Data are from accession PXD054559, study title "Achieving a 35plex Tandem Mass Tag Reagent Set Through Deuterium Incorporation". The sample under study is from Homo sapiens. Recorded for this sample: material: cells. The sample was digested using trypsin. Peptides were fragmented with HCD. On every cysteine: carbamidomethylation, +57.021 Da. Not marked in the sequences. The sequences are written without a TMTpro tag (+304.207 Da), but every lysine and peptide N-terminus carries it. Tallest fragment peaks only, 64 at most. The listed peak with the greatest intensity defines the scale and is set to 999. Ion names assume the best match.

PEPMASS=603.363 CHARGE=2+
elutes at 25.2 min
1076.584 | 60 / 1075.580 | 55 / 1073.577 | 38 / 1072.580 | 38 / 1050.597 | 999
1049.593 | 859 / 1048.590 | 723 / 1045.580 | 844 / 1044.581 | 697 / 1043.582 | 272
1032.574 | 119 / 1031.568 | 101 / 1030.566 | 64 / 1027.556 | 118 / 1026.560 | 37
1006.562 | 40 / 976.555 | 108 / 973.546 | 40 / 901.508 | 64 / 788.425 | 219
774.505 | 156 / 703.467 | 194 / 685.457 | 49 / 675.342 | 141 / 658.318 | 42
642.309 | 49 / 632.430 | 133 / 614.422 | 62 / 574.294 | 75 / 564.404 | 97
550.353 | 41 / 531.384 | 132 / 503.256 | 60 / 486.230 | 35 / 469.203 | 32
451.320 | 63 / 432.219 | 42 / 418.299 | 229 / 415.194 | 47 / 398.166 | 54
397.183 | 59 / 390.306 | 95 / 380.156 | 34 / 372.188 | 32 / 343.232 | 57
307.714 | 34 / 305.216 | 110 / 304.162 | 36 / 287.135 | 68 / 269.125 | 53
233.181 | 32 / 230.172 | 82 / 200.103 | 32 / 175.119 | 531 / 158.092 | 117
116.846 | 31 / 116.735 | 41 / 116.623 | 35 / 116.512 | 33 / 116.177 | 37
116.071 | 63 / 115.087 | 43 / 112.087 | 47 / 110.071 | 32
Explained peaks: y1 = 175.119; y2 = 304.162; y3 = 432.219; y4 = 503.256; y5 = 574.294; y6 = 675.342; y7 = 788.425; b1 = 418.299; b2 = 531.384; b3 = 632.430; b4 = 703.467; b5 = 774.505; y1-NH3 = 158.092; y2-NH3 = 287.135; y3-NH3 = 415.194; y4-NH3 = 486.230; y6-NH3 = 658.318; b3-H2O = 614.422; b4-H2O = 685.457; a1 = 390.306; internal TAAQ = 372.188; immonium R-NH3 = 112.087; whole tag = 305.216
Best match: LITAAQER
Estimated confidence: firm, 99%
Mods: only the fixed ones; Cleavages seen: 7 of 7; Source protein: Vacuolar fusion protein MON1 homolog B (MON1B, Q7L1V2); Location: 284-291; Species: Homo sapiens; Observed mass: 1204.711 Da; Order not shown by the fragments: none